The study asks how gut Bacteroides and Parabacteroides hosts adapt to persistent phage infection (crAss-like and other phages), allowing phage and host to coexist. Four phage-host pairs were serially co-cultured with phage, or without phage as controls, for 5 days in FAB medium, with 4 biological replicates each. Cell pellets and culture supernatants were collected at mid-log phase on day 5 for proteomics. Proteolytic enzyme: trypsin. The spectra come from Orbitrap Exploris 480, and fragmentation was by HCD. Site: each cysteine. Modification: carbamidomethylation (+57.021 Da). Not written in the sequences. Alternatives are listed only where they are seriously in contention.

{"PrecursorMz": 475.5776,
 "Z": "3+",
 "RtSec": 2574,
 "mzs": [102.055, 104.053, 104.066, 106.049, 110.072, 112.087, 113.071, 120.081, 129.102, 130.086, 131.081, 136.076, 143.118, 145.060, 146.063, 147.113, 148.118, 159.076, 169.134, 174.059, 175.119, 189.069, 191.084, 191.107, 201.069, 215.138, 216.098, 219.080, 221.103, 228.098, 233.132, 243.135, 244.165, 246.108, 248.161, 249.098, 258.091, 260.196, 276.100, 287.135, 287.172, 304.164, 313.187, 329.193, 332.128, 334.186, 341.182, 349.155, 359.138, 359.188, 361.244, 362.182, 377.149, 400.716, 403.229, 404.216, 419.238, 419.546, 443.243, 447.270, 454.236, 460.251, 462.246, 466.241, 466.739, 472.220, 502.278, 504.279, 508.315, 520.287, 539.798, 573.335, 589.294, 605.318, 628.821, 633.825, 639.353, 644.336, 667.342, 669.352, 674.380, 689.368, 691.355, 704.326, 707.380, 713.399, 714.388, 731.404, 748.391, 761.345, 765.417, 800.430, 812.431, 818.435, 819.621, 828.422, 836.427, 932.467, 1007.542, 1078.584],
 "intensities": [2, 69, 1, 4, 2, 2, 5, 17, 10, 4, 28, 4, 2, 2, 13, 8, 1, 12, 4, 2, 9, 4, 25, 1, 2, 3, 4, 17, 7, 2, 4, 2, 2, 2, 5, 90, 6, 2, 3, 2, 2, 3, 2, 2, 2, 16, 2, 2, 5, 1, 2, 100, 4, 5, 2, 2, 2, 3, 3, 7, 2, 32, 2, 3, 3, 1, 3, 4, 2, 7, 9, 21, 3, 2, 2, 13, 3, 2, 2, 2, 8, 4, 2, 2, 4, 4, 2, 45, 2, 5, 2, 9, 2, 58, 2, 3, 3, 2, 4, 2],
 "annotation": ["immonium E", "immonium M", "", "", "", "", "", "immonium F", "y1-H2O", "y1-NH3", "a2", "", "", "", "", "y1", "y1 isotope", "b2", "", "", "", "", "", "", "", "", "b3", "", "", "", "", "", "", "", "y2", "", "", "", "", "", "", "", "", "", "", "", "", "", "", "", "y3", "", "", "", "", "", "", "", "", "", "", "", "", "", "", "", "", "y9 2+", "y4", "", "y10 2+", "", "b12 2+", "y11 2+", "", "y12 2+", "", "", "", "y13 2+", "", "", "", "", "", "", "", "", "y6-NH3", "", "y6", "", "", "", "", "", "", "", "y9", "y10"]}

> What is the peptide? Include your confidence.
SAGMAGGKQEFLTK (confidence 0.99)
Looks chimeric with: MSGTIGVER/2 at m/z 475.24, with y1 at 175.119, b2 at 219.080, b3 at 276.100, b4 at 377.149, y3 at 403.229, y4 at 460.251, y5 at 573.335, y6 at 674.380, y7 at 731.404, y8 at 818.435